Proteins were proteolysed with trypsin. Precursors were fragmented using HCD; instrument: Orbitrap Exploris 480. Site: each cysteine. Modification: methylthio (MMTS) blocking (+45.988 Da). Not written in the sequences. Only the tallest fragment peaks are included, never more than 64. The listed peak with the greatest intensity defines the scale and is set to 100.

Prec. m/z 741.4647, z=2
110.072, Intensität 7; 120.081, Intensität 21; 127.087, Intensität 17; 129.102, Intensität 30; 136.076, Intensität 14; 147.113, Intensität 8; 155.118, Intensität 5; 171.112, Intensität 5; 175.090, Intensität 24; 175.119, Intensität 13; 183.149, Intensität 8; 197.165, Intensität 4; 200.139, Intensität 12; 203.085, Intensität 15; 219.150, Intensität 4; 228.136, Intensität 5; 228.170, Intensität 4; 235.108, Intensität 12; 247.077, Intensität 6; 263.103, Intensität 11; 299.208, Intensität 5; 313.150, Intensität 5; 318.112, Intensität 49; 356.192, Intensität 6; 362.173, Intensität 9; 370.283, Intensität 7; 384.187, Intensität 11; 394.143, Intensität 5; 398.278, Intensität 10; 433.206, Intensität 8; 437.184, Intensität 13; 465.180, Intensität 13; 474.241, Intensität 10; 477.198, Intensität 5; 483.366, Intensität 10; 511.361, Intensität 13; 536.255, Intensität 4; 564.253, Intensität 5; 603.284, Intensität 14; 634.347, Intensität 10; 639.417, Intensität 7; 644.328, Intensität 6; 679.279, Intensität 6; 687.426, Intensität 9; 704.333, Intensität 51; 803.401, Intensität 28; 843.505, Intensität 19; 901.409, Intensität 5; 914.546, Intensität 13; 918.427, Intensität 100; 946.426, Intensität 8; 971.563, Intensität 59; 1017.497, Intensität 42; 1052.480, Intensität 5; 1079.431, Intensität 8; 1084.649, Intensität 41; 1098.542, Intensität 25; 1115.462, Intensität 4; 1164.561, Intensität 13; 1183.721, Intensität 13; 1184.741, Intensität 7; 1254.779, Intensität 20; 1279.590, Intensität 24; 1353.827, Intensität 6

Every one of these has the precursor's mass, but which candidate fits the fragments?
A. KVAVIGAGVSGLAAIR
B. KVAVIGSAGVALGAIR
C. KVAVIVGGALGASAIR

Answer: A
Matched b and y ions stand at 13 for A, 10 for B and 10 for C.

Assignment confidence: secure
Explained peaks: 175.119 [y1+]; 687.426 [y7+]; 843.505 [y9+]; 914.546 [y10+]; 971.563 [y11+]; 1084.649 [y12+]; 1183.721 [y13+]; 1353.827 [y15+]; 228.170 [b2+]; 299.208 [b3+]; 398.278 [b4+]; 511.361 [b5+]; 639.417 [b7+]; 370.283 [a4+]; 483.366 [a5+]; 228.136 [internal AGV]
Probable second peptide in the scan: AMDFVDVTENNAR, 2+, precursor 741.34. Ions: 203.085 [b2+]; 318.112 [b3+]; 465.180 [b4+]; 474.241 [y4+]; 564.253 [b5+]; 603.284 [y5+]; 679.279 [b6+]; 704.333 [y6+]; 803.401 [y7+]; 918.427 [y8+]; 1017.497 [y9+]; 1164.561 [y10+]; 1279.590 [y11+]